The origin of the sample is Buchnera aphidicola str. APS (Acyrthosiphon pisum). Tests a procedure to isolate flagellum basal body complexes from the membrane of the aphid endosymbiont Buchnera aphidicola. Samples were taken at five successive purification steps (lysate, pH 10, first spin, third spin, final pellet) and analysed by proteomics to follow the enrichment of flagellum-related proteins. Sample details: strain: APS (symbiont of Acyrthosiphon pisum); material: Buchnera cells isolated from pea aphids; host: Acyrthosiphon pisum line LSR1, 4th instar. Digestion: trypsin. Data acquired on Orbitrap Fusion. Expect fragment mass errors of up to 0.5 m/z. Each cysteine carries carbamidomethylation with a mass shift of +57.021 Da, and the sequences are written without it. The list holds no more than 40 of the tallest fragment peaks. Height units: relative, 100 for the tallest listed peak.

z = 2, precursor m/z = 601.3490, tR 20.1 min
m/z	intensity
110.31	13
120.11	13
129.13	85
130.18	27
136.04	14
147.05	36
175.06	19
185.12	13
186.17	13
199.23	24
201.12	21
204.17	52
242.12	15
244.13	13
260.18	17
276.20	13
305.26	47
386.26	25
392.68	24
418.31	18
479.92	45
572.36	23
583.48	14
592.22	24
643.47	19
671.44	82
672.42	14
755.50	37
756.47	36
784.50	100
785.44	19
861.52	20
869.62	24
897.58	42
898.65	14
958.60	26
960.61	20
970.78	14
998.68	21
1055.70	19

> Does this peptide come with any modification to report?
No, none.

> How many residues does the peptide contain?
11 residues long.

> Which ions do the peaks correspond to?
147.05: y1, 204.17: y2, 305.26: y3, 418.31: y4, 386.26: b3, 572.36: b5, 671.44: b6, 784.50: b7, 897.58: b8, 998.68: b9, 1055.70: b10, 186.17: y2-H2O, 643.47: a6, 869.62: a8, 129.13: a1 or y1-H2O, 592.22: precursor-H2O(2+), 672.42: b6 13C, 785.44: b7 13C, 898.65: b8 13C

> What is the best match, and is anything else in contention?
RNDSVVILTGK
Confidence in the match: 0.99

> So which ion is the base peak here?
The peak at m/z 784.50 is assigned to b7, which represents the first 7 residues (RNDSVVI), charge 1+.

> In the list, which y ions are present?
y1, y2, y3 and y4.

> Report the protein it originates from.
Large ribosomal subunit protein uL24 (rplX, P57580), residues 7 to 17.